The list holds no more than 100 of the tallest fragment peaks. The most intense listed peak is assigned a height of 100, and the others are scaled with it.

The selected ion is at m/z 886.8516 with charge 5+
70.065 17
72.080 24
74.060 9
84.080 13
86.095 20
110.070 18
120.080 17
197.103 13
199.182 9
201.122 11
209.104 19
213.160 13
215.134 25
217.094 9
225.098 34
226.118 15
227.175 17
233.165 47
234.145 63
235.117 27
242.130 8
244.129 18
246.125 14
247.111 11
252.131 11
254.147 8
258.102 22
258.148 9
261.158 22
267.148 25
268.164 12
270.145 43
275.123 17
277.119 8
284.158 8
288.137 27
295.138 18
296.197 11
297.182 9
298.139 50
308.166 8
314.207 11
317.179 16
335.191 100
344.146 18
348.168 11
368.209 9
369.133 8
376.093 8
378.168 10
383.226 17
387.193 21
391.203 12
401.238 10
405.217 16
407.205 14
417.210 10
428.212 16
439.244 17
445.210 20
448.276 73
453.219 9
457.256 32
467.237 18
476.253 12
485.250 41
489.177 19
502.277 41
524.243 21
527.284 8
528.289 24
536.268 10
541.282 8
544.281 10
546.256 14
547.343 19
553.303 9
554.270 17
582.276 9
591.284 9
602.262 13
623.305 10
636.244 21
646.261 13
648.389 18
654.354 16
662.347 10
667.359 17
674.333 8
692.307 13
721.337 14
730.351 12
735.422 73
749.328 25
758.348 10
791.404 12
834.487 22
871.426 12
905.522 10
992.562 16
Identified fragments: 74.060: y_1²⁺ +K, 234.145: y_2 +S, 335.191: y_3 +T, 448.276: y_4 +L, 547.343: y_5 +V, 648.389: y_6 +T, 735.422: y_7 +S, 834.487: y_8 +V, 905.522: y_9 +A, 992.562: y_10 +S, 261.158: b_2 +FL, 485.250: b_4 +SH, 636.244: b_5 +C[Trioxidation], 749.328: b_6 +L, 317.179: y_3-H2O, 467.237: b_4-H2O, 233.165: a_2, 457.256: a_4, 268.164: int. PAV, 270.145: int. TPA, 296.197: int. LVT-H2O, 298.139: int. PAE, 314.207: int. LVT, 369.133: int. AC[Carbamidomethyl]H, 376.093: int. SHC[Trioxidation], 378.168: int. C[Trioxidation]LL, 401.238: int. STVL, 417.210: int. FTPA, 445.210: int. PAEF, 489.177: int. LSHC[Trioxidation], 546.256: int. PAEFT, 70.065: immonium P, 72.080: immonium V, 84.080: immonium K-NH3, 86.095: immonium L/I, 110.070: immonium H, 120.080: immonium F
Suggested sequence: FLSHC[Trioxidation]LLVTLAC[Carbamidomethyl]HHPAEFTPAVHASLDKFFSAVSTVLTSK
Estimated probability: 0.40
Could also be: none of these [0.60]
Observed mass: 4429.222 Da

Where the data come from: Sample details: extract: tryptic peptide digest. Proteolysis was carried out with trypsin. The experiment used timsTOF HT as its mass spectrometer.